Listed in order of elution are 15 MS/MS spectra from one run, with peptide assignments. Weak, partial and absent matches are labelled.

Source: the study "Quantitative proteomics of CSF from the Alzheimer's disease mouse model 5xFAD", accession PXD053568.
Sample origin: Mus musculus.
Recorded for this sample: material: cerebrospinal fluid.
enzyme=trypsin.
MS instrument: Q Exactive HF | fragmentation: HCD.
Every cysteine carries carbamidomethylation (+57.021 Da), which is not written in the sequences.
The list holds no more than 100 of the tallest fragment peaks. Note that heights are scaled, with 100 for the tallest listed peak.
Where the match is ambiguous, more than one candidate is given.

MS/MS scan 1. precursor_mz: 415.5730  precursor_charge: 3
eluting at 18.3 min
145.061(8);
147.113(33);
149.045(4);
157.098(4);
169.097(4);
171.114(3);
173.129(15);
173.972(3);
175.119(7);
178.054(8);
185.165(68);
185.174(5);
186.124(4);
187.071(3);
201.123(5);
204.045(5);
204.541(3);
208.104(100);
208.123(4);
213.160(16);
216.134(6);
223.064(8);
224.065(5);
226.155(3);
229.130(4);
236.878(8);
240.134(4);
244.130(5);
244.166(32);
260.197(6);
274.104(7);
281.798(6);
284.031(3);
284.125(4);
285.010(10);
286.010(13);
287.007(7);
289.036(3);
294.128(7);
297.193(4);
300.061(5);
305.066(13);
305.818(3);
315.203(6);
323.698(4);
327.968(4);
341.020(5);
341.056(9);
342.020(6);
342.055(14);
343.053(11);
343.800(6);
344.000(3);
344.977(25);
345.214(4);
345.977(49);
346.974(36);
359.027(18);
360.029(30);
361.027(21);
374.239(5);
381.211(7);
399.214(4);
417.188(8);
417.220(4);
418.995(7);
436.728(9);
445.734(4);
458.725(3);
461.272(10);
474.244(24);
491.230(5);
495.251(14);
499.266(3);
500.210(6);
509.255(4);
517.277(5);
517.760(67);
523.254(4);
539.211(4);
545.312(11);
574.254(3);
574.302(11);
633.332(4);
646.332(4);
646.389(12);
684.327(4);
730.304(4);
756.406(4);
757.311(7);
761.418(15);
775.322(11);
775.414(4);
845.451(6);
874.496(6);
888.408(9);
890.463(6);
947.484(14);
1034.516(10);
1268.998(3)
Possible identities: unknown

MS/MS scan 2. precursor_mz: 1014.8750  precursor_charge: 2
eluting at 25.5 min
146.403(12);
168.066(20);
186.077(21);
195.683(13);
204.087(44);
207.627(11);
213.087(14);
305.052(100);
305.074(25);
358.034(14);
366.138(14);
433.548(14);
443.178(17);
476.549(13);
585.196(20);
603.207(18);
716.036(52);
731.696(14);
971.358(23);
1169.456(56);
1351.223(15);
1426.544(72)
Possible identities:
1. DPETCPCPTGGSCTCSDK - fairly high
Assigned peaks: y13+ 1426.544, y11+ 1169.456, y9+ 971.358, b5-H2O+ 585.196, b5+ 603.207, b4+ 443.178, b2+ 213.087

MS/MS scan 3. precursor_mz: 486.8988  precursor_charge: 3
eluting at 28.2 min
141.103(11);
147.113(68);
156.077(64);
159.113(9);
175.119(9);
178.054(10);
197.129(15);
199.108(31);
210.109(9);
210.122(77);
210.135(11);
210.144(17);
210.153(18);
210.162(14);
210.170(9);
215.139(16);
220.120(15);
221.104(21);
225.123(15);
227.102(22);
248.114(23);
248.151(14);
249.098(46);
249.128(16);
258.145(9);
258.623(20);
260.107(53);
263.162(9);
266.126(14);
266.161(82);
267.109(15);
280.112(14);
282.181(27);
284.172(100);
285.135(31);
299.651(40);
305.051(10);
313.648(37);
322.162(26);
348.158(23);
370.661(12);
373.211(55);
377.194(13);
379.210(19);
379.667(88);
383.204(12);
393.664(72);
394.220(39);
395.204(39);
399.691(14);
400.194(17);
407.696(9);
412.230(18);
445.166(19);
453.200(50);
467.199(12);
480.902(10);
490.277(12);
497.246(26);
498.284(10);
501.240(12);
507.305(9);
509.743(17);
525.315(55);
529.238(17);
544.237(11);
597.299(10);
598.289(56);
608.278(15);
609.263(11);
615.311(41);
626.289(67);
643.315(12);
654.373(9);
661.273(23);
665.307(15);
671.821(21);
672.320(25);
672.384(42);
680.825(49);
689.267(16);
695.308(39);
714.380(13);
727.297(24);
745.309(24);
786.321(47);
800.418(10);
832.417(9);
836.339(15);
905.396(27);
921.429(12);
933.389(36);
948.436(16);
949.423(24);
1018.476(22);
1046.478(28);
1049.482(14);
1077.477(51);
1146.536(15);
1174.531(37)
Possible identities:
1. FHCVGGSVQNPEK - high
Assigned peaks: y1+ 147.113, y5-NH3+ 598.289, y3+ 373.211, y5+ 615.311, b2+ 285.135, b7+ 745.309, b7-H2O+ 727.297, b3+ 445.166, y6+ 714.380, b4+ 544.237, y5-H2O+ 597.299, y2-H2O+ 258.145

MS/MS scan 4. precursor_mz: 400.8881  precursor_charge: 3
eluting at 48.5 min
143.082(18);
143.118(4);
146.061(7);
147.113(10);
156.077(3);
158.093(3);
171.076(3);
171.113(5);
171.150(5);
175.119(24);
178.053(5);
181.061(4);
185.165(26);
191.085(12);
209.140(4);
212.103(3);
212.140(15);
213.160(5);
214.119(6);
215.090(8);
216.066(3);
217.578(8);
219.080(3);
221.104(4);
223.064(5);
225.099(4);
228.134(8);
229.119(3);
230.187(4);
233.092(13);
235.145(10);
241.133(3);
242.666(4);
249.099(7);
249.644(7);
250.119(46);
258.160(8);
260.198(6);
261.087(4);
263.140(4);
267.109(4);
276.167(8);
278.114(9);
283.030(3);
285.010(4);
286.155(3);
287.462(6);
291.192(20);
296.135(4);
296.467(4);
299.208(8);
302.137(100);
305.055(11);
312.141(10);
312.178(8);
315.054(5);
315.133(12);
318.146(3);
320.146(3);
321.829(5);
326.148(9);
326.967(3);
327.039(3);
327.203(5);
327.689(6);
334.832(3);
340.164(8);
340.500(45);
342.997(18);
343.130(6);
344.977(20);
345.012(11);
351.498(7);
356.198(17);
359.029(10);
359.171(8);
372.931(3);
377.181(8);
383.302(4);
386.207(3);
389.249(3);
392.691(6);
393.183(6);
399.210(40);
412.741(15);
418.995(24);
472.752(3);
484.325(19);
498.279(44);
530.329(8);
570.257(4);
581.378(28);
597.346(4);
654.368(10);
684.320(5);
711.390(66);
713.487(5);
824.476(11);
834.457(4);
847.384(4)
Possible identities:
1. NYVLGGVVSHR - high
Assigned peaks: y7+ 711.390, a2+ 250.119, y4+ 498.279, y3+ 399.210, y1+ 175.119, y7++ 356.198, y8++ 412.741, y8+ 824.476, y6+ 654.368, b2+ 278.114, internal LGG 228.134, y2+ 312.178, b3-H2O+ 359.171, b3+ 377.181, y4++ 249.644, internal GGV 214.119, y6++ 327.689, internal VLGG 327.203, b2-NH3+ 261.087, y5+ 597.346, y1-NH3+ 158.093

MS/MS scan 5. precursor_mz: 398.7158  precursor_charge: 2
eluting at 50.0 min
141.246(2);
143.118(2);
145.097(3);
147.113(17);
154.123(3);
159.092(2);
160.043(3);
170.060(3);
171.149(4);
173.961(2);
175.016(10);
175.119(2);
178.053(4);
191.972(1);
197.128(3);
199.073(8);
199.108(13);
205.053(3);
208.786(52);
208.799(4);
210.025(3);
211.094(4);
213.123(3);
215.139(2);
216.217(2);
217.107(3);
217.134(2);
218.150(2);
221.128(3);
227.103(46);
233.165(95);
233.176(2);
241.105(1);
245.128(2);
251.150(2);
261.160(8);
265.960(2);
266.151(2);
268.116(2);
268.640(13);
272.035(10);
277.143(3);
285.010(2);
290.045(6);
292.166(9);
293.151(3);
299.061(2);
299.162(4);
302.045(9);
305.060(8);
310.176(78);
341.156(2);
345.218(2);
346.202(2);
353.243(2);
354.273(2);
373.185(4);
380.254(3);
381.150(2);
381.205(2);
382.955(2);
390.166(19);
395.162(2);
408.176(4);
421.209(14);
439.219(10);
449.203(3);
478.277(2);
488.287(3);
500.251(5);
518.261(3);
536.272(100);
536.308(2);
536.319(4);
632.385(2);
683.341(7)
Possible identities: unknown

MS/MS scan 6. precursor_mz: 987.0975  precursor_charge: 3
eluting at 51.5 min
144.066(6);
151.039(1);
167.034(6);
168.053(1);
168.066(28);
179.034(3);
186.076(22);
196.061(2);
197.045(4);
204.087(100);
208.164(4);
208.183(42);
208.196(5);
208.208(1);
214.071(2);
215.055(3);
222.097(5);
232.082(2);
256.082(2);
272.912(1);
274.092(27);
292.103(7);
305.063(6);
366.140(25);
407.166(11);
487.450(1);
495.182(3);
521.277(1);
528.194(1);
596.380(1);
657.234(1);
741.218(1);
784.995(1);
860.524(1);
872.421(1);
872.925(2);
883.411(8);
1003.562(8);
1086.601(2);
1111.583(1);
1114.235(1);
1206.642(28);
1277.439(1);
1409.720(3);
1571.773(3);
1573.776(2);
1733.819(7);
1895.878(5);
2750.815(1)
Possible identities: no confident match

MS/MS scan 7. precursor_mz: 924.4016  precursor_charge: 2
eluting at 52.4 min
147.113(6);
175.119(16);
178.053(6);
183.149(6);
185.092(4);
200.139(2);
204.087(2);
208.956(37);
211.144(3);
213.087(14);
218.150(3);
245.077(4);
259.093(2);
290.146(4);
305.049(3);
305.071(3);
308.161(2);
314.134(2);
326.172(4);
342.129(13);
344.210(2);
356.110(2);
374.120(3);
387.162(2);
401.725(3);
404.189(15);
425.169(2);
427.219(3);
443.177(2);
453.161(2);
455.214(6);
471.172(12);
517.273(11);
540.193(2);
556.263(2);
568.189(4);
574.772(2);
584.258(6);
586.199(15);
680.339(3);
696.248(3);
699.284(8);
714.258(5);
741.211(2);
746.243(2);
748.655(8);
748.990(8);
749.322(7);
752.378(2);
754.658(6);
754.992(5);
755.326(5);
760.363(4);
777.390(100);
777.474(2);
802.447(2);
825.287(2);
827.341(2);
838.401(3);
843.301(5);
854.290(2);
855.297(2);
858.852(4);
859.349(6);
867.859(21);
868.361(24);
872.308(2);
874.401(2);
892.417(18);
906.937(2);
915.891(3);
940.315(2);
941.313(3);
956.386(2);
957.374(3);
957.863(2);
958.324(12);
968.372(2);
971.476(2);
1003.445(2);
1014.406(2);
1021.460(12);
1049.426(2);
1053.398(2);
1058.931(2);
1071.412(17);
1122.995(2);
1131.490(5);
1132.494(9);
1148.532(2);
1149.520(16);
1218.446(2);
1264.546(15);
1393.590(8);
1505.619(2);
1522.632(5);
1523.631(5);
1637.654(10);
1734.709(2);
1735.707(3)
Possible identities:
1. IPDEEDQEDPYLNDR - high
Assigned peaks: y6+ 777.390, y14++ 13C 868.361, y14++ 867.859, y7+ 892.417, b9+ 1071.412, y1+ 175.119, y9+ 1149.520, y10+ 1264.546, y3+ 404.189, internal PDEED 586.199, internal PD 213.087, internal PDE 342.129, y8+ 1021.460, internal PDEE 471.172, y4+ 517.273, y13+ 1637.654, y9-NH3+ 1132.494, y11+ 1393.590, b6+ 699.284, a2+ 183.149, y14-NH3++ 859.349, b5+ 584.258, b4+ 455.214, y12+ 13C 1523.631, internal PDEEDQ 714.258, y12+ 1522.632, internal PD-CO 185.092, internal DE 245.077, y2+ 290.146, y6-NH3+ 760.363, b3+ 326.172, y14-H2O++ 858.852, y14+ 13C 1735.707, y5+ 680.339, b2+ 211.144, internal DEE 374.120, precursor-NH3++ 915.891, a4+ 427.219, b8+ 956.386, y14+ 1734.709, a5+ 556.263, b7+ 827.341, internal DEE-H2O 356.110, y3-NH3+ 387.162, b3-H2O+ 308.161, internal EE 259.093, b9-H2O+ 1053.398, y8-H2O+ 1003.445, y7-H2O+ 874.401

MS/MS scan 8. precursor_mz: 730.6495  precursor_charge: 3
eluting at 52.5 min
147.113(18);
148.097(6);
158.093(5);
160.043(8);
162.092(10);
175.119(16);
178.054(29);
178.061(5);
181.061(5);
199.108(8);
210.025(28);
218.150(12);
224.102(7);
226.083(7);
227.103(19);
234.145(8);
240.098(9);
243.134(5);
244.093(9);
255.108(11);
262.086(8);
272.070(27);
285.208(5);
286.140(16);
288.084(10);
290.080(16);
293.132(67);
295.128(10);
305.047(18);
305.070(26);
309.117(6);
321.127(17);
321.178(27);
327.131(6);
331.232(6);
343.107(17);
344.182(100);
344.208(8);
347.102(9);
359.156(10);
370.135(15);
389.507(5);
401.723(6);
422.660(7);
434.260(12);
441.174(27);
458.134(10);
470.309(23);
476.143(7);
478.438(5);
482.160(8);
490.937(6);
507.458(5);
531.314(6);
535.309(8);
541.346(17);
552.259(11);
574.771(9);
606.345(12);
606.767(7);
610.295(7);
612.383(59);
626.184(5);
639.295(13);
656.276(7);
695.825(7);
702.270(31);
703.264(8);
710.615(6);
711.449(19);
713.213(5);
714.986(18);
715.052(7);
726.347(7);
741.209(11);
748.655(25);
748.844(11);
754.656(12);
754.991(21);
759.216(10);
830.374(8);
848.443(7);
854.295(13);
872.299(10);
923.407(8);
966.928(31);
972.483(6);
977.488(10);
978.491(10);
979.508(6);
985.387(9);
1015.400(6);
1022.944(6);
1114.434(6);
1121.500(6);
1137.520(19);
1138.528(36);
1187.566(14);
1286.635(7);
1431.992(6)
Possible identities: unassigned

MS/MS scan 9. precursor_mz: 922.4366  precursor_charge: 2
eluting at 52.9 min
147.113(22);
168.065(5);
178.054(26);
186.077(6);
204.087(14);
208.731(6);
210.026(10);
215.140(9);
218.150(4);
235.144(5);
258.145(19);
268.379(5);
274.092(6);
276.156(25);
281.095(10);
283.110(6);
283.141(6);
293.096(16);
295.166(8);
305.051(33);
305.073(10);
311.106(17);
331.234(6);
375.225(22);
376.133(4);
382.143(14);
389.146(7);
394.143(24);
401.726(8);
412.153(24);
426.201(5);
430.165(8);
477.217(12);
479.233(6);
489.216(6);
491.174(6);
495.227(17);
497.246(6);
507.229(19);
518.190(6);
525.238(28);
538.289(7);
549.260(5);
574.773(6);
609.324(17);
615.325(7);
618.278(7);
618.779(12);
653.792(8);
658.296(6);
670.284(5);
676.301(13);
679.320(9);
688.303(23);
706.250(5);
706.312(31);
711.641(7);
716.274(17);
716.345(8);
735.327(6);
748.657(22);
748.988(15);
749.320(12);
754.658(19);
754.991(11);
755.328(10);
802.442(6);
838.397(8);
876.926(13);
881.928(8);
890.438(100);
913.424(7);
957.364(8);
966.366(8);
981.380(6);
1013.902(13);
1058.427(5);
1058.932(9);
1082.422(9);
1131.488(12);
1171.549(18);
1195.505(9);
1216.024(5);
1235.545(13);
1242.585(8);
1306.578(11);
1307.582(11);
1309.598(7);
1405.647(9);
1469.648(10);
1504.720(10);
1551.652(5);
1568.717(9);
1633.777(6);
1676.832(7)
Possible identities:
1. M(+15.99)RDFINQQADAYVEK - high
Assigned peaks: precursor-CH4SO++ 890.438, b8++ 525.238, y2+ 276.156, y1+ 147.113, y3+ 375.225, y2-H2O+ 258.145, b10-CH4SO+ 1171.549, y5+ 609.324, b10+ 1235.545, b11+ 13C 1307.582, b11+ 1306.578, b13-CH4SO+ 1504.720, b12+ 1469.648, b5+ 679.320, b13+ 1568.717, b12-CH4SO+ 1405.647, b11++ 653.792, b11-CH4SO+ 1242.585, b10++ 618.278, precursor-H2O++ 913.424, b5-CH4SO+ 615.325, y4+ 538.289, y10-NH3++ 574.773, b12++ 735.327

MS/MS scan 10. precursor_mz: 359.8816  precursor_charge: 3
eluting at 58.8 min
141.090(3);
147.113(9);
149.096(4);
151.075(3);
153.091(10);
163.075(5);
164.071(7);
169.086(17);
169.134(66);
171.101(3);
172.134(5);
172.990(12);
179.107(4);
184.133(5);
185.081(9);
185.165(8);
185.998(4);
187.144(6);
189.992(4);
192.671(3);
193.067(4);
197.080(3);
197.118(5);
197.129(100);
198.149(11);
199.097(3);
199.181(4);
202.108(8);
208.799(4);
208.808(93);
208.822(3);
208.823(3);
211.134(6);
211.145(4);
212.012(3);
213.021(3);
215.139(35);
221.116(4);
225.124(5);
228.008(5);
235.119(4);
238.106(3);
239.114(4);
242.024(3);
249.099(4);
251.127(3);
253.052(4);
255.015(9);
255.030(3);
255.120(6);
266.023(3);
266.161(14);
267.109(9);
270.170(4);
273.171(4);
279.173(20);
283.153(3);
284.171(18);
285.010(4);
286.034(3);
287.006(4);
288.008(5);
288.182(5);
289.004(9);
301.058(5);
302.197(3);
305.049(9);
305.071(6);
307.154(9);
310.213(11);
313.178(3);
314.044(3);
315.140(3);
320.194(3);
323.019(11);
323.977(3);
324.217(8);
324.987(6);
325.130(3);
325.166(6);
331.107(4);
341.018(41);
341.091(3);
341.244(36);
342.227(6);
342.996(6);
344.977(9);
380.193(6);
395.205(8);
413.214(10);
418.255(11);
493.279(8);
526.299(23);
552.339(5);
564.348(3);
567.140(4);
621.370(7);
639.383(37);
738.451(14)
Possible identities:
1. EIPVILEHK - high
Assigned peaks: y5+ 639.383, a2+ 215.139, y4+ 526.299, y7+++ 279.173, y2+ 284.171, y6+ 738.451, y2-H2O+ 266.161, y7++ 418.255, y3+ 413.214, y1+ 147.113, y3-H2O+ 395.205, y5-H2O+ 621.370, b2-H2O+ 225.124, b5+ 552.339, y5++ 320.194

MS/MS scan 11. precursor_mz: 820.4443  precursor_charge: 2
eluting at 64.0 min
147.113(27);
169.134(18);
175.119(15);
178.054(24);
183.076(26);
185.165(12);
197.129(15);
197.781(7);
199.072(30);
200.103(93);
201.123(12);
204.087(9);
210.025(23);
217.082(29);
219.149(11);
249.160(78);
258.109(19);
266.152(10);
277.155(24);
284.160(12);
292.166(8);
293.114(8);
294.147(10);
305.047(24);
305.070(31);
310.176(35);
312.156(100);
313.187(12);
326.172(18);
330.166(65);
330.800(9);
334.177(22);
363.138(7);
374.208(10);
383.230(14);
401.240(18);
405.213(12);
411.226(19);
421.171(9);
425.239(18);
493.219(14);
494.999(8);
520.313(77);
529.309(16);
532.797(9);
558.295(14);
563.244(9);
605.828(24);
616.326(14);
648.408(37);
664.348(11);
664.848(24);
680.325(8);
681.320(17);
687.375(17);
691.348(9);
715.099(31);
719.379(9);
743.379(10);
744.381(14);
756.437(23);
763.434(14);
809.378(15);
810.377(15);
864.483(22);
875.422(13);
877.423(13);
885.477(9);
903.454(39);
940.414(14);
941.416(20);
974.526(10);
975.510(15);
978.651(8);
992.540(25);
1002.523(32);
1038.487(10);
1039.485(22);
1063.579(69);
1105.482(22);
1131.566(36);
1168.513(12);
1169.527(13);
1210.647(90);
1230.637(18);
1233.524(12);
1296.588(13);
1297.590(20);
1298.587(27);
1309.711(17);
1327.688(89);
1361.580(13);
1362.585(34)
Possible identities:
1. AQIPVEVSESAPVGTR - fairly high
Assigned peaks: b2+ 200.103, y13+ 1327.688, y9+ 903.454, y11+ 1131.566, y10+ 1002.523, b2-NH3+ 183.076, y12+ 1230.637, y7+ 687.375, y5+ 529.309, y1+ 175.119, b3+ 313.187, y13++ 664.348
Likely co-fragmented peptide: ESLVFAQTDKPIYK [z=2] - y1+ 147.113, b2+ 217.082, y2+ 310.176, b3+ 330.166, y4+ 520.313, y5+ 648.408, y6+ 763.434, y7+ 864.483, y8+ 992.540, y9+ 1063.579, y10+ 1210.647, y11+ 1309.711

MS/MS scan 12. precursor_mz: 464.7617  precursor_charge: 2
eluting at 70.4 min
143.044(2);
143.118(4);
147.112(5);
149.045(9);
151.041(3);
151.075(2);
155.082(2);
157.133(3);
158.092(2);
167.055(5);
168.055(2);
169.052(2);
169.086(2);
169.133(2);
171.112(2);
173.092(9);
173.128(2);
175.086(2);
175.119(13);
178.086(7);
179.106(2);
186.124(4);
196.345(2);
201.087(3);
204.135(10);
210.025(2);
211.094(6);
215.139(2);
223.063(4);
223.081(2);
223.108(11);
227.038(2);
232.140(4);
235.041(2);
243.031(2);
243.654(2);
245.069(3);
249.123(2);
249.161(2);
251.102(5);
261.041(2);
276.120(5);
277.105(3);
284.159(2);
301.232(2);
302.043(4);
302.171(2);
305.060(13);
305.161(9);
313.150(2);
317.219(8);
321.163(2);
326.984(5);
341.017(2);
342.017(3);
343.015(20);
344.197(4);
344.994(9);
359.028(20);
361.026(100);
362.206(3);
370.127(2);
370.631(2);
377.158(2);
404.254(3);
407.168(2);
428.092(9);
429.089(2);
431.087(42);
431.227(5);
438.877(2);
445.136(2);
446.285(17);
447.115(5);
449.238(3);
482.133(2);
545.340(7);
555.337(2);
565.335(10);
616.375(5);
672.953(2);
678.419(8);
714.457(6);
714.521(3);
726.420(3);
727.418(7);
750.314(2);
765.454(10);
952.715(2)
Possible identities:
1. YSITFIGK - medium
Assigned peaks: a2+ 223.108, y5+ 565.335, y2+ 204.135, y7+ 765.454, y3+ 317.219, y6+ 678.419, y1+ 147.112, b2+ 251.102, y2-H2O+ 186.124

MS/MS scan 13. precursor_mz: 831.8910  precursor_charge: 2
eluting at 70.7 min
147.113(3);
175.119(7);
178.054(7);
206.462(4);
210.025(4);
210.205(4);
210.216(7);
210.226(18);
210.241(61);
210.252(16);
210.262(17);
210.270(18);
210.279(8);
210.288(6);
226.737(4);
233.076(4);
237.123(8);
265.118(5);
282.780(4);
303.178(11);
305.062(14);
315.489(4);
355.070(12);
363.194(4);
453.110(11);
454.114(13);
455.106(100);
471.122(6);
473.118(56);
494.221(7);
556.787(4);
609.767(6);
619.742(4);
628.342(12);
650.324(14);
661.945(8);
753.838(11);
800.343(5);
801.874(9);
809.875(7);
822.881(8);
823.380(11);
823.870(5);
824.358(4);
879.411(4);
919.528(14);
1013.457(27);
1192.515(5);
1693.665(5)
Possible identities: unknown

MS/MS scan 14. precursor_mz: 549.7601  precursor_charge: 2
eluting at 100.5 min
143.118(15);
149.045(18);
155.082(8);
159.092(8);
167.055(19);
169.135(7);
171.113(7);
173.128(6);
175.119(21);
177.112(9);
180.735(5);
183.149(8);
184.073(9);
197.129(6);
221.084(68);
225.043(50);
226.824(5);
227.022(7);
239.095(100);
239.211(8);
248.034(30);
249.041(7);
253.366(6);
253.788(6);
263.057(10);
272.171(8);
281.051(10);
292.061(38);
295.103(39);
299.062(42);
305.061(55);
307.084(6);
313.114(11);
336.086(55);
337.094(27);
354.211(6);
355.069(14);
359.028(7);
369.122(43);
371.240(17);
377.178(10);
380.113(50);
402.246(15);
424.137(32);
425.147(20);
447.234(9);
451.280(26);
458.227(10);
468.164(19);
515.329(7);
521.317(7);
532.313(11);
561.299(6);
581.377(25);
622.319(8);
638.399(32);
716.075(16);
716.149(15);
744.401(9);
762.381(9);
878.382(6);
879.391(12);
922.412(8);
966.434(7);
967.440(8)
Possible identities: not identified

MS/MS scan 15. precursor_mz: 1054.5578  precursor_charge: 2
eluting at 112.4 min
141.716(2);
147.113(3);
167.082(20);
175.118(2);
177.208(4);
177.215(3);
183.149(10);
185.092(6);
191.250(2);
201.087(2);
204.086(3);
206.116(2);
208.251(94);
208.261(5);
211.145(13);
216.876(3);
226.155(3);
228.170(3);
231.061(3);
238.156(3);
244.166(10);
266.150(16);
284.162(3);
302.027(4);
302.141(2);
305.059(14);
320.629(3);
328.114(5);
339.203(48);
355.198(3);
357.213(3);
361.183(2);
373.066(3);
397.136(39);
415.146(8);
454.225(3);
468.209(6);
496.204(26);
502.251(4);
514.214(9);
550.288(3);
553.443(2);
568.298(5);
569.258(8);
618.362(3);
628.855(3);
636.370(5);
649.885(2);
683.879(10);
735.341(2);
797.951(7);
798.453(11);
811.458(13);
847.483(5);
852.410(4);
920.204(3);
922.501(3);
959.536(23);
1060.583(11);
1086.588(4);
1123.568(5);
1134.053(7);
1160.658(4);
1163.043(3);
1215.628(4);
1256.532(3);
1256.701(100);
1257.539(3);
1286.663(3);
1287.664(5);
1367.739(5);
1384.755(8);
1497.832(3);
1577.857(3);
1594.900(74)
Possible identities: not identified